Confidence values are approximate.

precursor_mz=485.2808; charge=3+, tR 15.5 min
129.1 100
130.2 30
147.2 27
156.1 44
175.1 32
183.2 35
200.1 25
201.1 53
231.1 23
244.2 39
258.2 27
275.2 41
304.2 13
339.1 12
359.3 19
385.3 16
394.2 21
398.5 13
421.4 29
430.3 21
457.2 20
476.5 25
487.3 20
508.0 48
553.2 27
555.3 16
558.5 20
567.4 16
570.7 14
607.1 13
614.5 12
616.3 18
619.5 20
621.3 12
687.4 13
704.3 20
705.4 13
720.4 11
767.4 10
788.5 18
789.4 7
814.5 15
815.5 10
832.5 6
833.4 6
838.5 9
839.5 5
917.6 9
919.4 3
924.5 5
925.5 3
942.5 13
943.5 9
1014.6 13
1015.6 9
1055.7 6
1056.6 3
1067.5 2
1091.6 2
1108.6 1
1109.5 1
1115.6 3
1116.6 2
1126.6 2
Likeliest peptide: KPITPETAEKLAR (0.90)
PTMs: none; Explained intensity: 27%; Bonds covered: 9 of 12; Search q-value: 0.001; Taxon: Homo sapiens; Observed mass: 1452.821 Da; Order not fixed by the main ion series: K1-I3, L11-A12
Assignments:
- y9++, 508.0
- y4++, 244.2
- y1, 175.1
- y10++, 558.5
- y4, 487.3
- y3, 359.3
- y5, 616.3
- y7, 788.5
- y6, 687.4
- y9, 1014.6
- b3 or y9+++, 339.1
- b7, 767.4
- b8, 838.5
- y8, 917.6
- y9 iso1, 1015.6
- y7 iso1, 789.4
- b8 iso1, 839.5
- y10, 1115.6
- y10 iso1, 1116.6

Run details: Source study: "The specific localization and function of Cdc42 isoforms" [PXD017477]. Source organism: Homo sapiens. Sample conditions: strain: HEK; material: cell lysate; extract: GFP-Trap immunoprecipitation, on-bead trypsin/LysC digest; time: 2 days after transfection. The sample was digested using trypsin. Spectra were recorded on Orbitrap Fusion using HCD fragmentation. Low-resolution MS/MS; allow 0.5 m/z on fragment masses.